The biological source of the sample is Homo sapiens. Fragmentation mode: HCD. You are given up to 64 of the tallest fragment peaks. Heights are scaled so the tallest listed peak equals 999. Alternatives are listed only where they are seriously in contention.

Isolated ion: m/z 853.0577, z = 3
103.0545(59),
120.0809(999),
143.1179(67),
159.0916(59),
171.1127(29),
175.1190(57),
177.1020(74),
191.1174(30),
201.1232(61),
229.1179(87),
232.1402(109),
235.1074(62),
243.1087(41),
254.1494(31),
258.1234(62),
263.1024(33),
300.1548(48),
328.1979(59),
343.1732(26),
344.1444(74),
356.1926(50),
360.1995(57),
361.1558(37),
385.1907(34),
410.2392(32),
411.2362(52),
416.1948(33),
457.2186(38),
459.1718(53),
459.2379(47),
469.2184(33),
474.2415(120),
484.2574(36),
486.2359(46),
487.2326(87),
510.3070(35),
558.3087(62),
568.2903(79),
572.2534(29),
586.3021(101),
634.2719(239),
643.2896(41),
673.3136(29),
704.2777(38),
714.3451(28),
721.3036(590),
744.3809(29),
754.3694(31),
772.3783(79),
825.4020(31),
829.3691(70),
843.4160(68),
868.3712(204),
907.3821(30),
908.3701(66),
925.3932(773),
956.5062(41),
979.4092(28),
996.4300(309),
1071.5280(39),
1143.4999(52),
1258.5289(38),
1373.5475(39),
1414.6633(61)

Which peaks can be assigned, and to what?
175.12 [y1 +R] | 232.14 [y2 +G] | 360.20 [y3 +Q] | 474.24 [y4 +N] | 634.27 [y5 +C(cam)] | 721.30 [y6 +S] | 361.16 [y6++] | 868.37 [y7 +F] | 925.39 [y8 +G] | 996.43 [y9 +A] | 1143.50 [y10 +F] | 572.25 [y10++] | 1258.53 [y11 +D] | 1373.55 [y12 +D] | 171.11 [b2 +GL] | 356.19 [b5 +GGA] | 487.23 [b6 +M] | 586.30 [b7 +V] | 772.38 [b8 +W] | 843.42 [b9 +A] | 956.51 [b10 +L] | 1071.53 [b11 +D] | 1414.66 [b14 +LDD] | 343.17 [y3-NH3] | 457.22 [y4-NH3] | 704.28 [y6-NH3] | 907.38 [y8-H2O] | 908.37 [y8-NH3] | 979.41 [y9-NH3] | 469.22 [b6-H2O] | 568.29 [b7-H2O] | 754.37 [b8-H2O] | 825.40 [b9-H2O] | 143.12 [a2] | 328.20 [a5] | 459.24 [a6] | 558.31 [a7] | 744.38 [a8] | 201.12 [int(LD-CO)] | 229.12 [int(LD)] | 235.11 [int(FS)] | 243.11 [int(NQ)] | 258.12 [int(WA)] | 263.10 [int(DF)] | 300.15 [int(ALD)] | 344.14 [int(DLD)] | 459.17 [int(DLDD)] | 486.24 [int(WALD)] | 120.08 [Imm-F] | 159.09 [Imm-W]

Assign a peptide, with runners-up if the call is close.
GLGGAMVWALDLDDFAGFSC(cam)NQGR
Assignment confidence: high

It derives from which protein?
Chitotriosidase-1 (CHIT1, Q13231), residues 351 to 374.

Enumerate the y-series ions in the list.
y1, y2, y3, y4, y5, y6, y7, y8, y9, y10, y11 and y12.

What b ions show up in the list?
b2, b5, b6, b7, b8, b9, b10, b11 and b14.

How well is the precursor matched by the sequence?
Compared with the calculated m/z (853.0581), the error amounts to -0.5 ppm.